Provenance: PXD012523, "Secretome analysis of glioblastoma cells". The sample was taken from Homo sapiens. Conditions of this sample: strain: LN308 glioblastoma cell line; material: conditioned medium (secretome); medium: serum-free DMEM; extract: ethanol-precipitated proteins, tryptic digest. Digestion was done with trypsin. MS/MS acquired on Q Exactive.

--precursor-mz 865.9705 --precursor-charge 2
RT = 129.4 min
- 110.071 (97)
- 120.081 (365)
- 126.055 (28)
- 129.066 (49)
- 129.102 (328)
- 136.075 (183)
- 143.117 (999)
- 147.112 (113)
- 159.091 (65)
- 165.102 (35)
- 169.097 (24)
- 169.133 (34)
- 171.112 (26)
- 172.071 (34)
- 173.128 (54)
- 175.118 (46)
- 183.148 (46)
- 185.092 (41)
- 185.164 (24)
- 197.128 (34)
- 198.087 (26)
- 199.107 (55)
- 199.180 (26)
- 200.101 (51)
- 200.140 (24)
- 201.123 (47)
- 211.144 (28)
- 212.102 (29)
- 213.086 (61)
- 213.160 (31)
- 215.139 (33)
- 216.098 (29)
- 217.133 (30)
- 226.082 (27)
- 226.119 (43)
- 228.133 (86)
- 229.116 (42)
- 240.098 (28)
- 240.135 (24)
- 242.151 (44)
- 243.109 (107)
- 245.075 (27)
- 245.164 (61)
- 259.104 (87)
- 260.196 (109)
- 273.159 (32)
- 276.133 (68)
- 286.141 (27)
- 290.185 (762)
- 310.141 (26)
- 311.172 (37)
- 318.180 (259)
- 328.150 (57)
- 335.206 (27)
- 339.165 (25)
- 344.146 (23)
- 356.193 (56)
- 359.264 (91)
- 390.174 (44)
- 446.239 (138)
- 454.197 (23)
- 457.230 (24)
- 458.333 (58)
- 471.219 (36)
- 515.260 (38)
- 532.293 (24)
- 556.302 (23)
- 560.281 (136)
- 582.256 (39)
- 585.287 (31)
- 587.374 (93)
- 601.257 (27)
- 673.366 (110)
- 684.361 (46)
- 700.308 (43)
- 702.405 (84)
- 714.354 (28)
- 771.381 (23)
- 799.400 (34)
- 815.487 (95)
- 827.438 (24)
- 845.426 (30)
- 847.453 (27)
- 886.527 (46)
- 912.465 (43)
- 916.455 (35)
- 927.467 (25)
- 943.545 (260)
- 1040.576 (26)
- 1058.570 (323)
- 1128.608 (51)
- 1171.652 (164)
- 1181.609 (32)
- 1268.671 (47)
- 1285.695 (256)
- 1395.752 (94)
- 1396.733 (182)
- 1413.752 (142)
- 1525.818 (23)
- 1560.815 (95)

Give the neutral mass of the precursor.
From (m/z − 1.00728) × 2 we get 1729.926 Da.

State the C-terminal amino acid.
Lysine (K).

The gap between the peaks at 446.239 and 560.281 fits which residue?
The separation is 114.042, consistent with asparagine (N) at residue mass 114.043.

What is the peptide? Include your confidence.
- (+57.02)-IFQNLDGALDEVVLK (confidence 85%)

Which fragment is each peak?
120.081 Imm-F, 129.066 int(GA), 129.102 y1-H2O, 143.117 a1, 147.112 y1, 171.112 b1, 185.164 int(VL-CO), 200.140 int(NL-CO), 201.123 int(LD-CO), 213.160 int(VL), 228.133 int(NL), 229.116 int(LD), 242.151 int(GAL), 243.109 int(QN), 245.075 int(DE), 260.196 y2, 276.133 int(FQ), 286.141 int(LDG), 290.185 a2, 318.180 b2, 344.146 int(DEV), 356.193 int(QNL), 359.264 y3, 390.174 int(FQN), 446.239 b3, 457.230 int(LDEV), 458.333 y4, 471.219 int(QNLD), 560.281 b4, 587.374 y5, 673.366 b5, 702.405 y6, 815.487 y7, 886.527 y8, 916.455 b8, 943.545 y9, 1058.570 y10, 1171.652 y11, 1268.671 y12-NH3, 1285.695 y12, 1395.752 y13-H2O, 1396.733 y13-NH3, 1413.752 y13, 1560.815 y14